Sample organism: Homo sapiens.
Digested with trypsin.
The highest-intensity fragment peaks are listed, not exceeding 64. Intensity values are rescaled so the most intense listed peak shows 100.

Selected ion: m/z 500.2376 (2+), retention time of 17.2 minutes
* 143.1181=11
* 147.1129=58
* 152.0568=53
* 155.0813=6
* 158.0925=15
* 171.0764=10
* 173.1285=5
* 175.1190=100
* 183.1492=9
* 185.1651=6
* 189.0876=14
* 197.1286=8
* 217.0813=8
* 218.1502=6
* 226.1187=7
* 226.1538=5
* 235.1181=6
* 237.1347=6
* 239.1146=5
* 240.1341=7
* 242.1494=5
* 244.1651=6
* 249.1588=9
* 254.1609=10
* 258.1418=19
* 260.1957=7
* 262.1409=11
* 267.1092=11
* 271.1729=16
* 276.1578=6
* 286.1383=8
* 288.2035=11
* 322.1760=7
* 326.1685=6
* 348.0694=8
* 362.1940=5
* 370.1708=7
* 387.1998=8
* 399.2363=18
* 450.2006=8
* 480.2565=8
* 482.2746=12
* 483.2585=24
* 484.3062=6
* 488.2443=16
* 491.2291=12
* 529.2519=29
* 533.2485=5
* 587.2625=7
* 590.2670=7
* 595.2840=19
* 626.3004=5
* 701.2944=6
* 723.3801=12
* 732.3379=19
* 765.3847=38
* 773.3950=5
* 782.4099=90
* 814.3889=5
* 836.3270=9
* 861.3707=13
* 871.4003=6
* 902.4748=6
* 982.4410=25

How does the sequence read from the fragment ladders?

A precursor at m/z 500.2376 with charge 2+ means a neutral mass of 998.461 Da.

From the C-terminus, the y series, with water plus one proton (19.018) as its origin:
y1 147.1129: +128.0951 = K
y2 262.1409: +115.0280 = D
y4 450.2006: +188.0597 = maybe G + M; order not shown
y5 587.2625: +137.0619 = H
y6 701.2944: +114.0319 = N
y7 814.3889: +113.0945 = L/I
y8 871.4003: +57.0114 = G
Remaining mass between the last y ion and MH+: 128.07 = Q

Combined: QGLNH[188.0597]DK. These steps give only the mass of each gap. Read L as L or I.

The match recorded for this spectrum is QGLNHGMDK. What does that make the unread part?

GM accounts for the 188.0597 gap (calc. 188.062).
Peptide mass: 998.460 Da (calculated).

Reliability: confident, 99%
Fragment ions:
y1	147.1129
a3	271.1729
a2	158.0925
p-H2O++	491.2291
y2	262.1409
b8-NH3	836.3270
y4	450.2006
b6-NH3	590.2670
y5	587.2625
y8	871.4003
y6	701.2944
y7	814.3889
b5-NH3	533.2485